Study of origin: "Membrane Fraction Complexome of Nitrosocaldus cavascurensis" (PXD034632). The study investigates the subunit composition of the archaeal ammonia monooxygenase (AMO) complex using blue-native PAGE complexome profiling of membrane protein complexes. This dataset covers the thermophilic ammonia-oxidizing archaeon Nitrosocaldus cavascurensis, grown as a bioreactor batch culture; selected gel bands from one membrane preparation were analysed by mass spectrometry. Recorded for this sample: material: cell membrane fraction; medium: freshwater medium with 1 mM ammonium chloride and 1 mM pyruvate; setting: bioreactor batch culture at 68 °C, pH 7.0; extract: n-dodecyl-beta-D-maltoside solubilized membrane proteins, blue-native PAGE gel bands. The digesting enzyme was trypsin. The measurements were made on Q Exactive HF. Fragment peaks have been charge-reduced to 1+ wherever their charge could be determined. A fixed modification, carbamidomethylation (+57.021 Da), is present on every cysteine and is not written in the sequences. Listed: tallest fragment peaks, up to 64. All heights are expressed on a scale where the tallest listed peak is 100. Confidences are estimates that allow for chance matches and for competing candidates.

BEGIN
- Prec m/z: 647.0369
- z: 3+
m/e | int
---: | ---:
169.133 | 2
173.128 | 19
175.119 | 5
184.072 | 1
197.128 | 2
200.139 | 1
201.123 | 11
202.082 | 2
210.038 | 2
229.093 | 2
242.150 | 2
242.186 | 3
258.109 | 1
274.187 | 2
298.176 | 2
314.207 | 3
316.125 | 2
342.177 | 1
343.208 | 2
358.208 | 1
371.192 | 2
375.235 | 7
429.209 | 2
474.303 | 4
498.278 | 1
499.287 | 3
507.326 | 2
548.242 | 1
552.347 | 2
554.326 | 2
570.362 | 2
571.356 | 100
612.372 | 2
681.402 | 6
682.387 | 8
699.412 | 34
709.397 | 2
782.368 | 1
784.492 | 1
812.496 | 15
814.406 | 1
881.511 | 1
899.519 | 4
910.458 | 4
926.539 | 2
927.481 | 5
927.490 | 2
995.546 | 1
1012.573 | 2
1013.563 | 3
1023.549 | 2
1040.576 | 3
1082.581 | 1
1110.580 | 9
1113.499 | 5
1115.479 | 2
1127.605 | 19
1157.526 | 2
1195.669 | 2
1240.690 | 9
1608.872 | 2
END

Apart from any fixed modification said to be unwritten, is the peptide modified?
Negative.

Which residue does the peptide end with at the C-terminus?
The residue is arginine (R).

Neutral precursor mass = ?
Applying (m/z − 1.00728) × 3 yields 1938.089 Da.

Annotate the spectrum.
175.119,y1 +R
274.187,y2 +V
375.235,y3 +T
474.303,y4 +V
571.356,y5 +P
926.539,y8 +NLQ
1040.576,y9 +N
201.123,b2 +SI
314.207,b3 +L
570.362,b5 +KQ
899.519,b8 +ELS
1013.563,b9 +N
1127.605,b10 +N
1240.690,b11 +L
358.208,y3-NH3
554.326,y5-NH3
1023.549,y9-NH3
1608.872,y14-NH3
552.347,b5-H2O
881.511,b8-H2O
995.546,b9-H2O
498.278,b9-H2O²⁺
1110.580,b10-NH3
173.128,a2
169.133,int PV-CO
184.072,int SN-H2O
197.128,int PV
202.082,int SN
229.093,int NN
242.150,int LQ
242.186,int LK
258.109,int QE
298.176,int PVT
316.125,int SNN
342.177,int NNL
371.192,int QEL
429.209,int LSNN
499.287,int LKQE

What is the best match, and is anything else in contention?
SILKQELSNNLQPVTVR
Estimated confidence: 99%
Could also be: none

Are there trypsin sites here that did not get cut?
The chain stayed uncut after K4, which makes 1.

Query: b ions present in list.
b2, b3, b5, b8, b9, b10 and b11.

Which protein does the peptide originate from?
Uncharacterized protein (NCAV_1181, A0A2K5ARR9), residues 296 to 312.

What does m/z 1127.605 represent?
The ion b10 gives the peak at m/z 1127.605; it corresponds to the first 10 residues (SILKQELSNN), charge 1+.